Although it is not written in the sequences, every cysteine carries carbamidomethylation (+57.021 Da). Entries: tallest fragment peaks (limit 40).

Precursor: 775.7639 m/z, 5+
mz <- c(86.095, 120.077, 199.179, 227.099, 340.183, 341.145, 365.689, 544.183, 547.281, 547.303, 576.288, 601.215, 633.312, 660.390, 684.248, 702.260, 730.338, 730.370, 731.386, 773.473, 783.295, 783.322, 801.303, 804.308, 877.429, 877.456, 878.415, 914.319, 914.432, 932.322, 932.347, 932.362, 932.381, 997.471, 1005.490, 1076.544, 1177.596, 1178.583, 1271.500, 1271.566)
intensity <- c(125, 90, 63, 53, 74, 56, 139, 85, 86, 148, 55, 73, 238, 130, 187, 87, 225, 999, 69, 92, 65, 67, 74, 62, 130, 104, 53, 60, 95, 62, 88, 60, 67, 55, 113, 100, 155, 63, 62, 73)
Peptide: VTEDENDEPIEIPSEDDGTVLLSTVTAQFPGACGLR, possible, 60%
Labelled peaks: 576.29 = y5; 633.31 = y6 +G; 730.37 = y7 +P; 365.69 = y7++; 877.43 = y8 +F; 1005.49 = y9 +Q; 1076.54 = y10 +A; 1177.60 = y11 +T; 932.35 = b8; 914.32 = b8-H2O; 86.10 = immonium L/I

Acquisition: In terms of species, the sample is from Homo sapiens. Shotgun proteome profiling of a human induced pluripotent stem cell line using a long monolithic silica C18 column without prefractionation. Replicate injections were measured to build a protein database; no experimental comparison is designed. The sample: material: induced pluripotent stem cells; strain: 32R1-P32. Proteins were proteolysed with trypsin. Analysis was carried out on TripleTOF 5600.